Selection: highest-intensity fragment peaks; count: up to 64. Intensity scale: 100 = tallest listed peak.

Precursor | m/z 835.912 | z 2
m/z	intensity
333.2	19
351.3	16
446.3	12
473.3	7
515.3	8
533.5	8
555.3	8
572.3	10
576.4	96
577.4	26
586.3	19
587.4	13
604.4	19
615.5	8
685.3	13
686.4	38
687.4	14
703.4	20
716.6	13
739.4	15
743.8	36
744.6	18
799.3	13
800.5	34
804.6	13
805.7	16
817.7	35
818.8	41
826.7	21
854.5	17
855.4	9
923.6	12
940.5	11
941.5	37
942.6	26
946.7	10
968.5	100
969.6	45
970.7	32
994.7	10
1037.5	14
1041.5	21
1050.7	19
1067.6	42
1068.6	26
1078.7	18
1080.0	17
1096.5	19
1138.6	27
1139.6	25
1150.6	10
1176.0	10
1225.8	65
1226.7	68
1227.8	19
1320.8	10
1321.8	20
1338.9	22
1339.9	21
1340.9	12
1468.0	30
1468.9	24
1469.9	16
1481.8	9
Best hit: NAFLSAVNS[Formyl]YPQFGK
Confidence: 90%
Modifications: formylation on S9
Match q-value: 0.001
Measured neutral mass: 1669.809 Da
Order not fixed by the main ion series: N1-A2, P11-Q12, F13-K15
Ions assigned:
333.2	19	b_3
351.3	16	y_3
446.3	12	b_4
473.3	7	unknown
515.3	8	b_5-H2O
533.5	8	b_5
555.3	8	unknown
572.3	10	unknown
576.4	96	y_5
577.4	26	y_5 iso1
586.3	19	b_6-H2O
587.4	13	unknown
604.4	19	b_6
615.5	8	unknown
685.3	13	b_7-H2O
686.4	38	unknown
687.4	14	unknown
703.4	20	b_7
716.6	13	unknown
739.4	15	y_6
743.8	36	y_13++
744.6	18	unknown
799.3	13	unknown
800.5	34	b_8-NH3
804.6	13	unknown
805.7	16	unknown
817.7	35	b_8
818.8	41	unknown
826.7	21	unknown
854.5	17	y_7
855.4	9	y_7 iso1
923.6	12	unknown
940.5	11	unknown
941.5	37	unknown
942.6	26	unknown
946.7	10	unknown
968.5	100	y_8
969.6	45	y_8 iso1
970.7	32	unknown
994.7	10	unknown
1037.5	14	unknown
1041.5	21	unknown
1050.7	19	y_9-NH3
1067.6	42	y_9
1068.6	26	y_9 iso1
1078.7	18	unknown
1080.0	17	unknown
1096.5	19	unknown
1138.6	27	y_10
1139.6	25	unknown
1150.6	10	unknown
1176.0	10	unknown
1225.8	65	y_11
1226.7	68	unknown
1227.8	19	unknown
1320.8	10	b_12
1321.8	20	y_12-NH3
1338.9	22	y_12
1339.9	21	y_12 iso1
1340.9	12	unknown
1468.0	30	unknown
1468.9	24	unknown
1469.9	16	unknown
1481.8	9	unknown

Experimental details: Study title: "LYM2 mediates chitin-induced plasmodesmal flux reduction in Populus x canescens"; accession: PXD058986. The sample originates from Populus tremula x Populus alba. Sample conditions: strain: INRA 717-1B4; material: leaf; extract: chitin bead affinity pull-down, SDS-PAGE gel slice in-gel tryptic digest. Proteolysis was carried out with trypsin. The spectra were recorded on LTQ Orbitrap Velos. Expect fragment mass errors of up to 0.5 m/z.